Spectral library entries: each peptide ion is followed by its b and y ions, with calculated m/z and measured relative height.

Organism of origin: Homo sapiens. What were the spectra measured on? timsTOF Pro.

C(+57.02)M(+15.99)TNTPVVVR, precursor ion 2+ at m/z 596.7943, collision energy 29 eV
[308.073,774] "b2";[373.256,341] "y3";[409.121,502] "b3";[472.324,387] "y4";[523.164,306] "b4";[569.377,999] "y5";[624.212,491] "b5";[670.425,196] "y6"
[784.468,329] "y7";[885.515,716] "y8";[919.401,393] "b8";[1032.551,289] "y9"

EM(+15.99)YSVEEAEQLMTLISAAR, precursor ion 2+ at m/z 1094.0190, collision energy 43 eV
[246.156,935] "y2";[317.193,588] "y3";[404.225,709] "y4";[440.149,524] "b3";[517.309,475] "y5";[527.181,443] "b4";[630.393,999] "y6";[731.441,620] "y7"
[755.292,403] "b6";[862.482,338] "y8";[884.334,427] "b7";[975.566,177] "y9";[1084.414,435] "b9";[1103.624,491] "y10";[1212.473,419] "b10";[1232.667,274] "y11"
[1303.704,556] "y12"

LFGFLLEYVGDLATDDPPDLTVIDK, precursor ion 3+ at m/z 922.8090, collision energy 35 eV
[499.282,999] "y9(2+)";[756.893,897] "y14(2+)";[820.460,92] "b7";[900.504,583] "y8";[1082.592,786] "b9";[1254.641,453] "b11"

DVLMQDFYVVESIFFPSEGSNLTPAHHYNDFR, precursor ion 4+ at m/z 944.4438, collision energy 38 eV
[328.187,720] "b3";[459.227,999] "b4";[587.286,584] "b5";[851.379,326] "y6";[922.919,564] "y16(2+)";[971.446,748] "y17(2+)";[1044.980,387] "y18(2+)";[1111.513,707] "b9"
[1118.514,61] "y19(2+)";[1175.056,462] "y20(2+)";[1210.581,503] "b10";[1283.093,523] "y22(2+)"

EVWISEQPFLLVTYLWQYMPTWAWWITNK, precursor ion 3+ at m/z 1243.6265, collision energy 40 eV
[362.203,715] "y3";[415.198,227] "b3";[475.287,341] "y4";[528.282,569] "b4";[615.314,536] "b5";[651.835,845] "y10(2+)";[661.367,374] "y5";[744.356,536] "b6"
[847.446,682] "y6";[862.916,682] "y13(2+)";[872.415,455] "b7";[918.483,195] "y7";[955.956,999] "y14(2+)";[1194.088,804] "y18(2+)";[1302.663,276] "y10"